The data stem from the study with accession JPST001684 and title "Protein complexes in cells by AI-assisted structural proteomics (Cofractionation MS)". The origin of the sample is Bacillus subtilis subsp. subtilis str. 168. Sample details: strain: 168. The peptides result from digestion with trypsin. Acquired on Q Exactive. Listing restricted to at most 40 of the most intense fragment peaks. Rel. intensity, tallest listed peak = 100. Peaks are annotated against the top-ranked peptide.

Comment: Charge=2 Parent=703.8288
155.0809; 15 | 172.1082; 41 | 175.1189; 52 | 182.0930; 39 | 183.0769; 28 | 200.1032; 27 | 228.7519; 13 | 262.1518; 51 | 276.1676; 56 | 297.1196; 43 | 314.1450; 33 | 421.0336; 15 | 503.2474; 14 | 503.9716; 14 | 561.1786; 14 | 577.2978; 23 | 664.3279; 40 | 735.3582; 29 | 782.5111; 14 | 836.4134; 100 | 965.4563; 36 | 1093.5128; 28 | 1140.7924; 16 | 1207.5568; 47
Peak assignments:
* 172.1082 = a2
* 175.1189 = y1
* 182.0930 = b2-H2O
* 183.0769 = b2-NH3
* 200.1032 = b2
* 276.1676 = y2
* 297.1196 = b3-NH3
* 314.1450 = b3
* 577.2978 = y5
* 664.3279 = y6
* 735.3582 = y7
* 836.4134 = y8
* 965.4563 = y9
* 1093.5128 = y10
* 1207.5568 = y11
Best match: QANQETASTAETR
Estimated probability: 99%
PTMs: none; Monoisotopic mass: 1405.6433 Da; Mass error: -0.2 ppm; Bonds covered: 9 of 12; Taxon: Bacillus subtilis; Precursor neutral mass: 1405.643 Da; Order taken from the database: Q1-A2, T9-E11